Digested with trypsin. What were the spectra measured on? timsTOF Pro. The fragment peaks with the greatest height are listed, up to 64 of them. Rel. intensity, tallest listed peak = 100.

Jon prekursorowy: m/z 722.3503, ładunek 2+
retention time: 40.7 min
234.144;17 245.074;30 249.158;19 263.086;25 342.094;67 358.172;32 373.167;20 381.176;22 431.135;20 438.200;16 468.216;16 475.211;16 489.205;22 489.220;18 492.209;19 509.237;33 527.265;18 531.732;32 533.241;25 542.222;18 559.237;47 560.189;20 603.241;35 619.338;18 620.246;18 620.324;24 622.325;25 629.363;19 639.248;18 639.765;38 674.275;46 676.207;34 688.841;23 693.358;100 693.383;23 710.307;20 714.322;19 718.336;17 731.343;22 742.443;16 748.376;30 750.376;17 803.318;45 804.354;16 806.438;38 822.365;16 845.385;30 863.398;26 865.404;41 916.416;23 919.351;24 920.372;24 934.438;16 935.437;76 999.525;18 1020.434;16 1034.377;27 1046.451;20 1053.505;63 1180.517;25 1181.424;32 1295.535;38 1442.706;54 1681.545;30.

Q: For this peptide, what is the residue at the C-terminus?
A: Lysine (K).

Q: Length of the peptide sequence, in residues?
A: 13 residues in total.

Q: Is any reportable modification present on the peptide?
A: Yes, the following: carbamidomethylation on C5 and oxidation on M11.

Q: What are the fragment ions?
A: 234.14 [y2 +SK], 381.18 [y3 +M(ox)], 509.24 [y4 +Q], 622.33 [y5 +I], 693.36 [y6 +A], 806.44 [y7 +L], 1053.51 [y9 +C(cam)S], 527.27 [y9++], 822.37 [b8], 935.44 [b9 +I], 492.21 [y4-NH3], 629.36 [y6-CH4SO], 742.44 [y7-CH4SO], 373.17 [b4-H2O], 620.25 [b6-H2O], 804.35 [b8-H2O]

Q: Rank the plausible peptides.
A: TTTSC(cam)SLAIQM(ox)SK 0.99

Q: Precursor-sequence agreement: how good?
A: m/z (calc) = 722.3445; error = +8.0 ppm.

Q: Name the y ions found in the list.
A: y2, y3, y4, y5, y6, y7 and y9.

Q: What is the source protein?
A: ATPase get3 (get3, Q9P7F8), residues 33 to 45.

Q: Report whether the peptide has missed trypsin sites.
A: Zero missed sites.